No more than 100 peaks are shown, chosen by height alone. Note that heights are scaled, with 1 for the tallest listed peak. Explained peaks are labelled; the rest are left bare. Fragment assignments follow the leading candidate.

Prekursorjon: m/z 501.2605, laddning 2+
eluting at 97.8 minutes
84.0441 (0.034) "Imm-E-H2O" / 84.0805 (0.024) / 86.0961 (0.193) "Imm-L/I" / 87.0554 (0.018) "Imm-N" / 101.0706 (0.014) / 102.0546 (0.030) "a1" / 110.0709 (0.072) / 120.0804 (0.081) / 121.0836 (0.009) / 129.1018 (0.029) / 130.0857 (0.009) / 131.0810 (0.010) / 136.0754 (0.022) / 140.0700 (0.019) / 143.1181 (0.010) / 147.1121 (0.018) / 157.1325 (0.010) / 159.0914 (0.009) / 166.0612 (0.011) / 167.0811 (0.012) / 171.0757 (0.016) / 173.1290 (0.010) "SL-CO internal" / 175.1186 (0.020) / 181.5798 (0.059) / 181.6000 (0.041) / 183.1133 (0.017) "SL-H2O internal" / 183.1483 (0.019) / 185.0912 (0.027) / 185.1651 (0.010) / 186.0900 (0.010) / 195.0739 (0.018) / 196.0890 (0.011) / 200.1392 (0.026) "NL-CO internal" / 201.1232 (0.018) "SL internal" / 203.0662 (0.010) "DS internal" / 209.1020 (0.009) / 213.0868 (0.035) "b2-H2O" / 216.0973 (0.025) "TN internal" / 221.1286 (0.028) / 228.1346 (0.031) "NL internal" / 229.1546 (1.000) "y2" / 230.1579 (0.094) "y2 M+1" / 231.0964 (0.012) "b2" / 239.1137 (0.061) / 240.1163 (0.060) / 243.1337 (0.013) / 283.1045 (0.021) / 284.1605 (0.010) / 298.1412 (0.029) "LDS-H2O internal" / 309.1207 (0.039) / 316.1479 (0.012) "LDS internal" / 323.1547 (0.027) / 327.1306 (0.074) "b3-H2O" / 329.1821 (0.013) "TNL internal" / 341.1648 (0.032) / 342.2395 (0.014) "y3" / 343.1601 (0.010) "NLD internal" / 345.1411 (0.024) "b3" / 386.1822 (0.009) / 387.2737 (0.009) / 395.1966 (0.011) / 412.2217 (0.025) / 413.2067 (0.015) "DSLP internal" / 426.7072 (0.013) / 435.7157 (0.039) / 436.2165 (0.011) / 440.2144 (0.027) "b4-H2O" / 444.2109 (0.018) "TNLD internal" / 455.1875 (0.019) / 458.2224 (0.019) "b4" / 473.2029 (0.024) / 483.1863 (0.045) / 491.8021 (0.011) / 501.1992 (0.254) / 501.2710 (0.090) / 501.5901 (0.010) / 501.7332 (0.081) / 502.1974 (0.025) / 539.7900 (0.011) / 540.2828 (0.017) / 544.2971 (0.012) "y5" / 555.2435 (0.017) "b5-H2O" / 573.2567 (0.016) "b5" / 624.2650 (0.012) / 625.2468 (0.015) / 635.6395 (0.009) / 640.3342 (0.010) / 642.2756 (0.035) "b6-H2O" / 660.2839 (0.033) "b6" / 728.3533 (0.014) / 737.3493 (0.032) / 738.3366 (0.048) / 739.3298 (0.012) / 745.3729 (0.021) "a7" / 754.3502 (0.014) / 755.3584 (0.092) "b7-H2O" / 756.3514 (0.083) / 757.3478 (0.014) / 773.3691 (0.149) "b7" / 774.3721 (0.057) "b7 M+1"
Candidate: ETNLDSLPL (99%)
Precursor mass error: -1.2 ppm; Bonds covered: 6 of 8; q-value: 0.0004; Observed mass: 1000.506 Da

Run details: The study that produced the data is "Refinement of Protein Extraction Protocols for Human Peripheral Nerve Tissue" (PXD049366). Sample organism: Homo sapiens. Conditions of this sample: material: sural nerve tissue, fresh frozen; extract: RIPA buffer, Bullet Blender. Protease for the digest: trypsin. Spectra were recorded on Orbitrap Eclipse using HCD fragmentation.